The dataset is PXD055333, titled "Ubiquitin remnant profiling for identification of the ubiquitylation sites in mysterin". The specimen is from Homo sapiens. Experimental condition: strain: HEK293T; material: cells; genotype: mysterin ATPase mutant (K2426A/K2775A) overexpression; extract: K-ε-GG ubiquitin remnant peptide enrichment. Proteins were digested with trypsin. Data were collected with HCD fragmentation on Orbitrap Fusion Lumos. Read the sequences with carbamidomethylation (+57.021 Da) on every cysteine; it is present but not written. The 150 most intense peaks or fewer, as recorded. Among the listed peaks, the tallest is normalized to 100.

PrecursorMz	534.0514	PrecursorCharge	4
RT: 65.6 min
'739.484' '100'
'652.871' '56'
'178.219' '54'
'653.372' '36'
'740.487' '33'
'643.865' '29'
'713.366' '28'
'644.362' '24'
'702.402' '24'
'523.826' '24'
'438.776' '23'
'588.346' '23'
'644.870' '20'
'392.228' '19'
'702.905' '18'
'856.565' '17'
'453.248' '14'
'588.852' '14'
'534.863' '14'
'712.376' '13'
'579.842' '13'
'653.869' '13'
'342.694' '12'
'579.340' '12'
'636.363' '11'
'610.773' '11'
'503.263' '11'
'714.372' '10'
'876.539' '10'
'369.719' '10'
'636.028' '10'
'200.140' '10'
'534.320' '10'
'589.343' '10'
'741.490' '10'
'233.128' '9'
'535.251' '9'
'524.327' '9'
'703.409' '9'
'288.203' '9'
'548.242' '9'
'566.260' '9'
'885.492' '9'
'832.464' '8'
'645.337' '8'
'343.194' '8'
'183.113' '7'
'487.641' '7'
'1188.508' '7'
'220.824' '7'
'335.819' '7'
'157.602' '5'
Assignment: QVK[GG]PYVEEGLHPQIIIR
Posterior probability: 0.99
Molecular formula: C97H157N27O27; Precursor mass error: +1.1 ppm; Intensity explained: 69%; Bonds covered: 9 of 16; From protein: T-complex protein 1 subunit eta (CCT7, Q99832); Taxon: Homo sapiens; Order not shown by the fragments: Q1-V2, P4-Y5, G9-L10, P12-I15, I16-R17
Peak labels:
- y2 +IR, 288.20
- y6, 739.48
- y7 +H, 876.54
- y7++, 438.78
- y9++ +GL, 523.83
- y10++ +E, 588.35
- y11++ +E, 652.87
- y12++ +V, 702.40
- y14++ +PY, 832.46
- y15+++ +K[GG], 636.03
- y10-H2O++, 579.34
- y10-NH3++, 579.84
- y11-H2O++, 643.87
- b3-NH3, 453.25
- b5-H2O, 712.38
- b5-NH3, 713.37
- a2, 200.14
- int. K[GG]PY, 503.26
- y9++ M+1, 524.33
- y10++ M+1, 588.85
- y15+++ M+1, 636.36
- y11-H2O++ M+1, 644.36
- y11++ M+1, 653.37
- y11++ M+2, 653.87
- y12++ M+1, 702.91
- y12++ M+2, 703.41
- b5-NH3 M+1, 714.37
- y6 M+1, 740.49
- y6 M+2, 741.49